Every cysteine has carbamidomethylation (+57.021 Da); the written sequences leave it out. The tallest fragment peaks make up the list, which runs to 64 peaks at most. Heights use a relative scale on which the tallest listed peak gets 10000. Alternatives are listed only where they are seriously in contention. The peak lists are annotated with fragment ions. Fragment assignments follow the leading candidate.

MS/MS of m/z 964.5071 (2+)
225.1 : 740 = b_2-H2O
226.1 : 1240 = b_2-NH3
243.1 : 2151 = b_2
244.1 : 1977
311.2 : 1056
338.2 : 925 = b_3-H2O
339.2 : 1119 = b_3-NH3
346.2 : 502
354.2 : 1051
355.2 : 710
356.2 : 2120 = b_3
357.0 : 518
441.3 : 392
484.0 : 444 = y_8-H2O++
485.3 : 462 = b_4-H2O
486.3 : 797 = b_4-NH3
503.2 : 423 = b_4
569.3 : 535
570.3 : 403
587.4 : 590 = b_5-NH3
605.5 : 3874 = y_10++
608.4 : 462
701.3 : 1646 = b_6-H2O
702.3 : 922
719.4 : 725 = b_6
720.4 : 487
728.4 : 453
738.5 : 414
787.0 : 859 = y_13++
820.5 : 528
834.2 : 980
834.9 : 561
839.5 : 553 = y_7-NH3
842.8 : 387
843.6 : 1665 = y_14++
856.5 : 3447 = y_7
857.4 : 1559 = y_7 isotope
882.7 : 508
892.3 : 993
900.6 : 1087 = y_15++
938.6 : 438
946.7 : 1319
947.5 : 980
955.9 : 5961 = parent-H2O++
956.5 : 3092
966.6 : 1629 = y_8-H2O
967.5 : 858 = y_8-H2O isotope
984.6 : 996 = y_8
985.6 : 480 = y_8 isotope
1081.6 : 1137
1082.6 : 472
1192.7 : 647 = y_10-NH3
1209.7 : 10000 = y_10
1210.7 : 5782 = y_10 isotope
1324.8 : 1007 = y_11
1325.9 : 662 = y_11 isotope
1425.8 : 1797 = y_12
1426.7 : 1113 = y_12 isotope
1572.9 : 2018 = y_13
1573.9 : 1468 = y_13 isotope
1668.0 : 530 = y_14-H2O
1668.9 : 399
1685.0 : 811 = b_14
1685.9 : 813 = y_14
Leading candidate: QNIFTDPQKPMRVEPK
Confidence in the match: 99%
Elemental formula: C85H138N24O25S
Monoisotopic mass: 1926.9986 Da
Cleavages seen: 9 of 15
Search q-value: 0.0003

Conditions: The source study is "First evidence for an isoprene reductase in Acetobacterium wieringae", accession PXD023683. Sample conditions: organism: enrichment culture (Acetobacterium wieringae and Comamonas sp.); material: cells; medium: H2/bicarbonate minimal medium; treatment: isoprene; time: 10 days. Protease used: trypsin. Fragment spectra were generated by HCD and measured on Orbitrap Fusion Lumos. Expect fragment mass errors of up to 0.5 m/z.